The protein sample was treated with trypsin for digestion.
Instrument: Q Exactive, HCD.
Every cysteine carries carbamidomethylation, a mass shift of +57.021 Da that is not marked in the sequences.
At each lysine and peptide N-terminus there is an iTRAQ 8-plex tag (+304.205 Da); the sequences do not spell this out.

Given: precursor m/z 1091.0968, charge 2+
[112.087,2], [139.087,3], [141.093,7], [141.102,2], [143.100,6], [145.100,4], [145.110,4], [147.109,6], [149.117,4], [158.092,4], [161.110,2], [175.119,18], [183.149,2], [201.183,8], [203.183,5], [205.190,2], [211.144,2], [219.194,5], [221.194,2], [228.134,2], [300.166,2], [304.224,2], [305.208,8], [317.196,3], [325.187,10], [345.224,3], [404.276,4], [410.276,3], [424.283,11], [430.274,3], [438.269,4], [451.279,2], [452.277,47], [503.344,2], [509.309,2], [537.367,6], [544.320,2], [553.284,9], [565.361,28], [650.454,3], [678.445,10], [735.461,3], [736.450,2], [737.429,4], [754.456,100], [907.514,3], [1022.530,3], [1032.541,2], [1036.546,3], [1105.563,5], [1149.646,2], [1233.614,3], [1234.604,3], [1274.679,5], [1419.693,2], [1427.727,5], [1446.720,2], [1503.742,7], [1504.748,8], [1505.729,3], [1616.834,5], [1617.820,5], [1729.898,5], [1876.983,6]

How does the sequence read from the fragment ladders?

The precursor, m/z 1091.0968 with charge state 2+, has neutral mass 2180.179 Da.

For the y series, read from the C-terminus and start from water plus a proton (19.018):
y1 175.119: +156.101 = R
y3 317.196: +142.077 = perhaps A + A
y4 430.274: +113.078 = L/I
y5 544.320: +114.046 = N
y7 754.456: +210.136 = a mass that would fit L/I + P
y9 1032.541: +278.085 = a mass that would fit D + Y, or M + M(+15.99)
y11 1274.679: +242.138 = a mass that would fit E + L/I
y13 1446.720: +172.041 = a mass that would fit D + G
y14 1503.742: +57.022 = G
y15 1616.834: +113.092 = L/I
y16 1729.898: +113.064 = L/I
MH+ - last y ion: 451.29 = F with the terminal +304.21

From the N-terminus, the b series, with one proton (1.007) as its origin:
b1 452.277: +451.270 = F with the terminal +304.21
b2 565.361: +113.084 = L/I
b3 678.445: +113.084 = L/I
b4 735.461: +57.016 = G
b6 907.514: +172.053 = a mass that would fit D + G
b7 1036.546: +129.032 = E
b8 1149.646: +113.100 = L/I
b10 1427.727: +278.081 = a mass that would fit D + Y, or M + M(+15.99)

Together the steps give FLLG[172.053 Da]EL[278.081 Da][210.136 Da]NL[142.077 Da]R, with each open stretch written as its mass. L = Leu or Ile.

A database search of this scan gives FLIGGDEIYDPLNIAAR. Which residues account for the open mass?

GD weighs 172.048, for the gap of 172.053.
YD weighs 278.090, for the gap of 278.081.
PL weighs 210.137, for the gap of 210.136.
AA weighs 142.074, for the gap of 142.077.
Its calculated mass is 2180.178 Da, and the precursor gives 2180.179.

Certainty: 99%
Ions assigned: R-NH3 immonium = 112.087 | y1-NH3 = 158.092 | y1 = 175.119 | PL-CO internal = 183.149 | PL internal = 211.144 | LN internal = 228.134 | y3-NH3 = 300.166 | tag ion = 305.208 | y3 = 317.196 | PLN internal = 325.187 | a1 = 424.283 | y4 = 430.274 | PLNI internal = 438.269 | b1 = 452.277 | PLNIA internal = 509.309 | a2 = 537.367 | y5 = 544.320 | b2 = 565.361 | a3 = 650.454 | b3 = 678.445 | b4 = 735.461 | y7-NH3 = 737.429 | y7 = 754.456 | b6 = 907.514 | y9 = 1032.541 | b7 = 1036.546 | b8 = 1149.646 | y11 = 1274.679 | b10 = 1427.727 | y13 = 1446.720 | y14 = 1503.742 | y14+i = 1504.748 | y15 = 1616.834 | y16 = 1729.898